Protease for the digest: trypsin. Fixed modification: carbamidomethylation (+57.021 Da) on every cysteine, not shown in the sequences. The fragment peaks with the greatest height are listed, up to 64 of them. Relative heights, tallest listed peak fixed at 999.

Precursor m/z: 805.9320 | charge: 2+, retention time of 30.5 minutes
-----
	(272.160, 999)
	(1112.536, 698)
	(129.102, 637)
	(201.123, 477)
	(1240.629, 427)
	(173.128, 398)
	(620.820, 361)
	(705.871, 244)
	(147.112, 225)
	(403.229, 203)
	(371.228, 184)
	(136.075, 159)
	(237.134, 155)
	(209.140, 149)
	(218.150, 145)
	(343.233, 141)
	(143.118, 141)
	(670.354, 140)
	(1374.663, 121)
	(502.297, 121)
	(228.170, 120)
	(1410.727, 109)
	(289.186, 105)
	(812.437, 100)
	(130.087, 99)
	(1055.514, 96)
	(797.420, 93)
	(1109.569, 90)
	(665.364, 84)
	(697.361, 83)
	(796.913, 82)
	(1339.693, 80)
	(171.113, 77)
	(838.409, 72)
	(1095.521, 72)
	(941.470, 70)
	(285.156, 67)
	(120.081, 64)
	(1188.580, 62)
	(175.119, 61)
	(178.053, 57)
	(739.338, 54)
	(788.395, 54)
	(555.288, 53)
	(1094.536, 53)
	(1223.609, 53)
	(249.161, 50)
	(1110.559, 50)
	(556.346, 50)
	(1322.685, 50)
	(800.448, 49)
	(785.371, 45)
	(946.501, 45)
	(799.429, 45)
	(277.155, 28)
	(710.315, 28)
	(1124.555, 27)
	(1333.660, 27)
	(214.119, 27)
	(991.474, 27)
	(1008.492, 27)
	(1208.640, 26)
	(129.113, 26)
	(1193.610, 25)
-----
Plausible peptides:
* TVAVKGNEFYVNAAK [99%]
Modified residues: none | Precursor error: +1.9 ppm | Explained intensity: 83% | Cleavages seen: 13 of 14 | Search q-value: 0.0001 | Order taken from the database: T1-V2
Interpreted peaks:
120.081 immonium F
129.102 y1-H2O
130.087 y1-NH3
136.075 immonium Y
143.118 int(VA-CO)
147.112 y1
171.113 int(VA)
173.128 a2
201.123 b2
214.119 int(VN)
218.150 y2
228.170 int(VK)
272.160 b3
285.156 int(VNA)
289.186 y3
343.233 a4
371.228 b4
403.229 y4
502.297 y5
555.288 b10^2
556.346 b6
620.820 y11^2
665.364 y6
670.354 y12^2
697.361 b13^2
705.871 y13^2
797.420 parent-NH3^2
799.429 b8
812.437 y7
941.470 y8
946.501 b9
1055.514 y9
1109.569 b10
1112.536 y10
1208.640 b11
1223.609 y11-NH3
1240.629 y11
1339.693 y12
1410.727 y13